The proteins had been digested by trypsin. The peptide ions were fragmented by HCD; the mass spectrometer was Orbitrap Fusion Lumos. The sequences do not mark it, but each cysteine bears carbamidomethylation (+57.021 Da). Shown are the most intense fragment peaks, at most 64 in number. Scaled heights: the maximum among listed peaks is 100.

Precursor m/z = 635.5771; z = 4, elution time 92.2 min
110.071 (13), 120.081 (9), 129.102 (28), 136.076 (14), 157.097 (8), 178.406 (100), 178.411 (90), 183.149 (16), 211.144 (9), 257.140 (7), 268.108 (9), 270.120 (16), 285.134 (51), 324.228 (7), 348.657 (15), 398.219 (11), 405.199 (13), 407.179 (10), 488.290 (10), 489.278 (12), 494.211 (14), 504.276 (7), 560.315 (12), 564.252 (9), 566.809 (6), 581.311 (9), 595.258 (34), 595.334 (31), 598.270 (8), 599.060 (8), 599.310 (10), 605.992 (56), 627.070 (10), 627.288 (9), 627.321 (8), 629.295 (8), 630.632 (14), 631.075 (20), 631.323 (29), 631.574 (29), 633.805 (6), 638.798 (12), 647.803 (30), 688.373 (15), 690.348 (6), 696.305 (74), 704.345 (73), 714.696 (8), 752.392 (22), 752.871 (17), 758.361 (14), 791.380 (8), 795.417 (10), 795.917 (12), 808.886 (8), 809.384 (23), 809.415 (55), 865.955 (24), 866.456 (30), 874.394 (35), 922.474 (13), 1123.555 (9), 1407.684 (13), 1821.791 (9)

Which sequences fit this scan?
FHLNDLACHSVLPLLLTTSHHN
ID confidence: very high

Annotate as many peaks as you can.
- 110.071: imm(H)
- 120.081: imm(F)
- 183.149: int(LP-28)
- 211.144: int(LP)
- 257.140: a2
- 270.120: y2
- 285.134: b2
- 324.228: int(LPL)
- 348.657: y6^2
- 398.219: b3
- 405.199: y7^2
- 407.179: y3
- 494.211: y4
- 566.809: y10^2
- 595.258: y5
- 598.270: b10^2
- 627.288: b5
- 631.075: precursor-18^4
- 631.323: precursor-17^4
- 631.574: precursor-17^4 13C
- 638.798: b11-18^2
- 647.803: b11^2
- 696.305: y6
- 704.345: b12^2
- 714.696: y19^3
- 752.392: y20^3
- 752.871: b13^2
- 791.380: y7-18
- 809.384: y7
- 809.415: b14^2
- 865.955: b15^2
- 866.456: b15^2 13C
- 922.474: y8
- 1407.684: b12